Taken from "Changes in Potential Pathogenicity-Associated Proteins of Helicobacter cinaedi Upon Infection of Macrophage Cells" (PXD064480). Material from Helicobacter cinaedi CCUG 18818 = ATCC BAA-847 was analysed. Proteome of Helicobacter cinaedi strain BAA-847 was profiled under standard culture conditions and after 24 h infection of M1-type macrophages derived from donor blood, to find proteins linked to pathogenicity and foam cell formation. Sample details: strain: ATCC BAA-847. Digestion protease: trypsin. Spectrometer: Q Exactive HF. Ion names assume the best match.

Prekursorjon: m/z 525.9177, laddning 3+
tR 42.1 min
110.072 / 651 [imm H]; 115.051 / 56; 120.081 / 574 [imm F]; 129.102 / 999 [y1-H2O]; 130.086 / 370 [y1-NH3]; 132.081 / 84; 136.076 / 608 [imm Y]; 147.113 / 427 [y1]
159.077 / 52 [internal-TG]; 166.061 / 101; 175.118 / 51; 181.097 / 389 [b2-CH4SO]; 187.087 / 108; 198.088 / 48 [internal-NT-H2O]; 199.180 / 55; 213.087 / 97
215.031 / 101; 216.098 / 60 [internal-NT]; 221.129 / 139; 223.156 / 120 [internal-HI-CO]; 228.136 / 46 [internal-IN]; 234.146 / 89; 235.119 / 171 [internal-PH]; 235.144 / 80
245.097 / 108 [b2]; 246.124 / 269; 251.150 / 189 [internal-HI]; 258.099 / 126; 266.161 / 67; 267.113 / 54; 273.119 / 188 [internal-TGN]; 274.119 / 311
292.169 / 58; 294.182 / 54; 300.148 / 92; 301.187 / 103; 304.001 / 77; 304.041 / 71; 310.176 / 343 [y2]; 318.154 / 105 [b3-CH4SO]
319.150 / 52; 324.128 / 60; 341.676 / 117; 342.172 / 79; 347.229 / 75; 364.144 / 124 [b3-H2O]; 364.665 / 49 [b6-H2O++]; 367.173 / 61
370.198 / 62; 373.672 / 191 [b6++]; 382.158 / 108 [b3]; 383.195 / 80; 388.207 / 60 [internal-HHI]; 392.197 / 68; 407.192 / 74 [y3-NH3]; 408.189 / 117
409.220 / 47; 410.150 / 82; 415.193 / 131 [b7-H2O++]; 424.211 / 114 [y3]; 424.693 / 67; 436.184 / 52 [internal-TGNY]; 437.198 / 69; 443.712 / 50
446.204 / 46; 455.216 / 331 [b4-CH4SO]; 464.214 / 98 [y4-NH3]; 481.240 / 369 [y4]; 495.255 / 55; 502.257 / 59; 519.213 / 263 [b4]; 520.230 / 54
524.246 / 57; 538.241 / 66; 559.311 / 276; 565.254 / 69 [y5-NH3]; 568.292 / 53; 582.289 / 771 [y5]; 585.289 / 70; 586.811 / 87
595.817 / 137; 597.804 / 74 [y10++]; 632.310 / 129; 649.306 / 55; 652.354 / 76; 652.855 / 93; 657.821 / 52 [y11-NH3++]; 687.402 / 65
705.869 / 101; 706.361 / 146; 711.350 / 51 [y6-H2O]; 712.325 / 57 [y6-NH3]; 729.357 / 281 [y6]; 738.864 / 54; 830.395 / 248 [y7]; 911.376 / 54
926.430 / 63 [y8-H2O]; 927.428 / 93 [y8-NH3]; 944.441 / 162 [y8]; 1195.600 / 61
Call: M[Oxidation]PHHINTFTGNYK - 99%
Elemental formula: C70H102N20O20S
Precursor error: +0.8 ppm
Intensity explained: 65%
Protein match: Large ribosomal subunit protein bL32 (rpmF, A0AAI8QH40)
Location: 37-49
Species: Helicobacter cinaedi
Neutral mass: 1574.731 Da